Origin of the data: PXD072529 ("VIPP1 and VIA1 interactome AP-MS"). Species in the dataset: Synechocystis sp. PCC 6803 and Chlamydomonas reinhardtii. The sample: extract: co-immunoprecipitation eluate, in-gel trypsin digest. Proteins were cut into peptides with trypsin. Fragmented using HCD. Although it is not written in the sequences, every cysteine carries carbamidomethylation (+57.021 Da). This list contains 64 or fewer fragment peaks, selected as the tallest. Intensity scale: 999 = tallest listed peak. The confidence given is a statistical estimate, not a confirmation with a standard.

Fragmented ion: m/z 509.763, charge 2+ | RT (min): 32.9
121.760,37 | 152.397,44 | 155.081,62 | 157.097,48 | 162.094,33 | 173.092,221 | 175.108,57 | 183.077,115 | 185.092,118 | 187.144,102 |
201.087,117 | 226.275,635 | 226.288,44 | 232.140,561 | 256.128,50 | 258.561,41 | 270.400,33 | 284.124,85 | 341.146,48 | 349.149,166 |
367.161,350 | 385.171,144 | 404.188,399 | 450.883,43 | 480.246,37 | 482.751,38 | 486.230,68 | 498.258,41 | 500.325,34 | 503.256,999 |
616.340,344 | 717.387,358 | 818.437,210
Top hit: EATTIVGDGR
Probability correct: 99%
Other contenders: none in contention
Formula: C41H71N13O17
Calculated mass: 1017.5091 Da
Matched intensity: 65%
Bonds covered: 6 of 9
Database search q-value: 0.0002
Residues whose order the peaks leave open: E1-A2, G7-D8, G9-R10
What each peak is: 503.256 y5 | 232.140 y2 | 404.188 y4 | 717.387 y7 | 616.340 y6 | 173.092 a2 | 818.437 y8 | 385.171 b4-H2O | 201.087 b2 | 183.077 b2-H2O | 284.124 b3-H2O | 486.230 y5-NH3 | 157.097 VG internal | 498.258 b5-H2O